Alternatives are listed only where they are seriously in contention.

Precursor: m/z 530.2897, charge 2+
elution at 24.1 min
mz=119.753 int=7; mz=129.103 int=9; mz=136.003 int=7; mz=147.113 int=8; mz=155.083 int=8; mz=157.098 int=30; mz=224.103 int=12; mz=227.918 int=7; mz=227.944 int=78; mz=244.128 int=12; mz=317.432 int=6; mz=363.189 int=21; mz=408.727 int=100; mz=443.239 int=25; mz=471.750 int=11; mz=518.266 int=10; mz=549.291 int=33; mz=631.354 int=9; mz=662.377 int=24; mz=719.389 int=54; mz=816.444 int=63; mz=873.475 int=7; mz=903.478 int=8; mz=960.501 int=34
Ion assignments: a2 at 129.10, y1 at 147.11, internal PG at 155.08, b2 at 157.10, b3 at 244.13, y3 at 363.19, y8^2 at 408.73, y9-H2O^2 at 443.24, y10-H2O^2 at 471.75, y5 at 549.29, y6 at 662.38, y7 at 719.39, y8 at 816.44, y9 at 903.48, y10 at 960.50
Leading candidate: VGSPGISVSEK, 0.99
PTMs: none | Theoretical neutral mass: 1058.5608 Da | Error: +3.8 ppm | Bond coverage: 8 of 10 | Order not shown by the fragments: S7-V8, S9-E10

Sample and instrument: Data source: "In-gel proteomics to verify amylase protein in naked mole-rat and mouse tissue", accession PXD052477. Organisms in this study: Mus musculus and Heterocephalus glaber. The study asks how naked mole-rat hearts handle glycogen under anoxia and whether amylase protein is present in naked mole-rat and mouse organs. Heart, liver and brain homogenates from both species were separated by SDS-PAGE, and bands in the expected amylase size ranges were excised and analysed by proteomics to verify amylase. Proteolytic enzyme: trypsin. The instrument in this experiment was Orbitrap Exploris 480; ions were fragmented by HCD.